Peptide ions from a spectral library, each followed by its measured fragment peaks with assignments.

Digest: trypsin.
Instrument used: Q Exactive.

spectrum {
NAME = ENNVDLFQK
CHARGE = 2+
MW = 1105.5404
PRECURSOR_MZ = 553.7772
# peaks
120.081 535 (imm(F))
129.066 99
129.102 999 (y1-H2O)
130.050 54
130.066 51
130.087 205 (y1-NH3)
131.081 59
136.076 274
141.066 63
141.102 69
143.118 109
147.113 228 (y1)
155.081 51
156.077 54
157.133 56
158.092 60
159.077 75
159.092 101
165.102 55
169.060 60
169.097 55
169.133 103
171.076 63
171.113 75
173.128 100
175.119 307
181.061 120
183.112 107
185.091 56
185.165 302
186.124 123
187.072 62
187.108 292
187.143 82
189.087 47
197.129 117
199.072 117
199.107 89
200.139 69
201.123 189
208.072 97
209.055 79
213.159 85
214.119 56
215.103 136
215.139 167
216.097 80 (a2)
217.080 81
218.152 56
218.549 59
226.082 263 (b2-H2O)
226.119 77
226.155 52
227.066 48 (b2-NH3)
227.102 74
229.119 141
233.165 53
239.150 61
240.134 153
243.135 80
244.093 129 (b2)
244.132 48
244.164 67
257.161 156 (y2-H2O)
258.144 282 (y2-NH3)
266.116 58
272.171 54
274.188 187
275.168 136 (y2)
276.130 112
295.104 77
323.098 116
329.146 67 (int. NVD)
338.181 95
340.125 195 (b3-H2O)
376.193 52
377.144 194
387.203 82
394.170 62
395.153 59
396.682 67
411.198 62
422.241 191 (y3)
437.216 53
439.192 55 (b4-H2O)
474.162 49
520.166 54
535.327 118 (y4)
537.316 177
566.250 77
650.350 208 (y5)
692.341 66
695.293 83
718.385 48
740.373 63
749.427 60 (y6)
792.350 171
863.456 55 (y7)
892.434 78
893.421 98
}
Estimated confidence: 99%

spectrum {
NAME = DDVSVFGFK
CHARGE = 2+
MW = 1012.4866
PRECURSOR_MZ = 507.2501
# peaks
120.081 999 (imm(F))
126.091 79
127.087 34
129.102 481 (y1-H2O)
130.050 42
130.086 166 (y1-NH3)
136.076 95
138.091 37
141.066 108
141.102 39
143.045 63
143.118 35
147.113 311 (y1)
155.082 45
159.077 115
159.113 157 (int. VS-CO)
166.086 91
167.045 49
169.097 64 (int. VS-H2O)
171.077 34
171.113 35
171.149 57
173.092 34
173.128 35
175.119 76
177.102 60 (int. FG-CO)
183.112 52
183.149 90
185.056 789
185.091 54
185.165 126
186.124 61
187.074 104
187.108 368 (int. VS)
189.089 37
195.113 108
197.129 55
199.108 35
199.180 63
200.140 62
201.123 141
203.066 415 (a2)
205.098 94 (int. FG)
211.144 44
213.087 39
213.160 109
215.105 57 (int. DV)
215.141 56
217.081 49
218.588 39
219.151 55 (int. VF-CO)
227.103 39
227.175 56
228.134 64
229.117 78
229.155 122
231.061 491 (b2)
233.165 46
243.133 53
245.077 43
247.145 59 (int. VF)
257.115 44
260.197 46
261.160 67
266.114 63
268.166 95
275.128 35
276.170 78 (y2-H2O)
279.143 39
284.124 102
289.155 84
294.181 316 (y2)
302.134 48 (a3)
304.163 58 (int. VFG)
316.164 65
324.156 93
326.207 155
326.245 39
330.130 35 (b3)
332.162 45
334.176 37 (y3-NH3)
337.541 60
340.150 34
345.202 36
351.203 545 (y3)
352.164 35 (int. FGF)
373.188 102
381.140 47
382.245 39
391.199 133 (int. SVFG)
399.152 103 (b4-H2O)
423.235 40
444.289 34
495.645 65
498.271 604 (y4)
510.275 42
569.375 73
597.341 181 (y5)
684.372 614 (y6)
783.438 131 (y7)
}
Estimated confidence: 99%

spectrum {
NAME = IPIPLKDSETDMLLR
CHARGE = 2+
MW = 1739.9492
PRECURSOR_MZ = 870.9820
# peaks
120.081 239
126.055 48
127.039 57
129.102 503
130.050 29
136.076 164
143.118 41
169.097 35
169.133 32
171.113 53
171.149 46
173.092 29
175.119 175 (y1)
183.149 835 (a2)
185.092 37
187.058 45
195.112 45
197.128 49
199.108 46
199.145 43
201.123 56
203.103 57 (int. ET-CO)
205.071 39
211.144 999 (b2)
212.103 43
213.086 67 (int. ET-H2O)
215.139 41
216.098 37
217.100 61
226.118 64
226.155 97
227.102 49
228.135 34
229.117 52
231.096 46 (int. ET)
235.108 80
242.187 57 (int. LK)
243.132 43
244.093 42
244.129 38 (int. KD)
263.103 57
271.176 36 (y2-NH3)
282.181 110
284.125 33
288.203 33 (y2)
293.114 40
306.218 86 (b3-H2O)
308.197 44 (int. PIP)
323.209 107
324.229 87 (b3)
326.172 35
339.240 109 (int. PLK)
357.174 35
381.250 45
398.209 32
401.285 33 (y3)
415.232 175
417.255 35
421.283 43 (b4)
436.257 41
438.202 29
454.269 95 (int. PLKD)
528.310 79
532.328 380 (y4)
541.303 29
546.289 98
553.232 55
595.299 36 (y10-H2O 2+)
595.795 39 (y10-NH3 2+)
604.305 293 (y10 2+)
647.353 48 (y5)
660.843 62 (y11 2+)
661.354 32
675.332 128
676.344 30
700.370 47 (y12-H2O 2+)
709.372 400 (y12 2+)
735.454 33
747.379 29
748.402 135 (y6)
753.465 55
783.277 49
788.416 79
818.485 55
836.494 99
853.518 41
877.447 66 (y7)
886.409 50
964.476 379 (y8)
972.463 56
1055.499 46
1056.516 31
1062.485 33 (y9-NH3)
1079.503 475 (y9)
1207.598 240 (y10)
1243.625 34
1320.684 91 (y11)
1400.720 33 (y12-NH3)
1417.736 548 (y12)
1530.824 70 (y13)
}
Estimated confidence: 99%

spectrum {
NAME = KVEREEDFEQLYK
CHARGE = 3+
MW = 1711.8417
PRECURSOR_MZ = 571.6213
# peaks
120.081 291 (imm(F))
129.066 63
129.102 999 (y1-H2O)
130.050 36
130.086 410 (y1-NH3)
130.103 49
131.081 55
136.076 822 (imm(Y))
143.118 31
147.113 412 (y1)
155.081 31
159.076 44
159.092 32
173.128 55
175.119 84
183.149 166
187.108 138
197.128 42
199.108 40
201.124 56 (int. VE-CO)
211.108 30 (int. VE-H2O)
211.144 79 (b2-NH3)
213.086 34
215.139 93
216.862 87
226.082 31
226.118 66
226.155 34
228.134 50
229.118 40 (int. VE)
235.106 48
240.098 84 (int. EQ-H2O)
240.134 34
241.080 53
242.149 30 (int. QL)
243.108 30
243.134 37
249.160 51
258.108 77 (int. EQ)
277.118 67 (int. FE)
286.147 29
292.165 70 (y2-H2O)
310.176 371 (y2)
337.153 31
343.199 36
405.173 48 (int. FEQ)
423.261 78 (y3)
435.202 114 (b7-NH3 2+)
443.715 73 (b7 2+)
494.740 36
503.254 37
508.738 47 (b8-NH3 2+)
517.249 63 (b8 2+)
517.735 31
533.302 37
534.293 61 (y4-NH3)
551.318 41 (y4)
559.261 36
567.773 34
573.261 107 (b9-NH3 2+)
581.768 133 (b9 2+)
590.283 71
605.296 35
637.289 88 (b10-NH3 2+)
643.306 42
645.806 85 (b10 2+)
659.262 91
659.385 32
680.360 51 (y5)
743.346 59 (y11 2+)
758.330 176
771.394 31 (b6)
788.431 57
792.882 119 (y12 2+)
793.382 128 (y12 2+ isotope)
797.533 31
798.538 59
806.338 55
827.437 51 (y6)
844.359 30
869.399 112 (b7-NH3)
886.427 98 (b7)
901.511 52
905.398 58
912.556 36
913.579 83
935.375 67
1016.460 58 (b8-NH3)
1033.491 44 (b8)
1034.443 142
1063.434 78
1134.505 31
1145.507 79 (b9-NH3)
1148.527 42
1162.513 201
1247.591 66
1273.576 31 (b10-NH3)
1275.585 68
1276.604 52
1290.600 36 (b10)
}
Estimated confidence: 99%

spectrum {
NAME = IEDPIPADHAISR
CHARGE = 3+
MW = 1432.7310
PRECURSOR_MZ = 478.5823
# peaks
120.081 250
126.055 26
129.066 88
129.102 506
130.086 61
132.102 26
133.061 32
136.076 80
141.102 102 (int. PA-CO)
143.081 38
144.066 45
147.112 84
155.081 113
156.075 38
157.134 30
159.076 26
159.092 34
169.097 63 (int. PA)
170.060 30
170.117 26
171.076 88
172.115 26
173.092 141
173.128 143 (int. IS-CO)
175.119 142 (y1)
181.061 54
183.077 27
183.149 423 (int. PI-CO)
185.092 159 (int. DP-CO)
186.089 29
187.107 45
188.103 31
189.087 63
195.088 28
196.060 64
197.128 67
199.071 102
199.108 29
200.140 28
201.087 66
201.123 65 (int. IS)
209.104 44 (int. HA)
211.144 78 (int. PI)
213.087 259 (int. DP)
215.139 489 (a2)
216.097 37
216.827 57
217.081 74 (int. ED-CO)
217.137 31
227.065 79 (int. ED-H2O)
227.104 35
240.135 32
241.082 29
242.113 31
243.134 197 (b2)
245.076 138 (int. ED)
249.098 28
253.093 45 (int. DH)
257.197 33
262.151 88 (y2)
266.159 32
270.115 36
275.207 38
284.124 87 (int. PAD)
292.168 70 (y5 2+)
308.161 42
324.121 100 (int. EDP-H2O)
326.172 58 (int. DPI)
327.141 27
342.129 75 (int. EDP)
349.683 65 (y6 2+)
352.122 34
355.199 30
358.160 46 (b3)
375.235 108 (y3)
385.202 78 (y7 2+)
393.187 43
403.174 42
421.184 51 (int. PADH)
424.721 54 (y8-H2O 2+)
433.727 522 (y8 2+)
446.272 158 (y4)
492.220 116 (int. PADHA)
501.301 27
512.297 39
566.309 36 (y5-NH3)
583.330 579 (y5)
605.303 73 (int. PADHAI)
619.249 26
640.356 37
698.357 162 (y6)
745.364 33
747.335 39
761.412 40
769.393 138 (y7)
842.424 26
848.430 51 (y8-H2O)
849.429 58 (y8-NH3)
866.446 999 (y8)
979.529 35 (y9)
}
Estimated confidence: 99%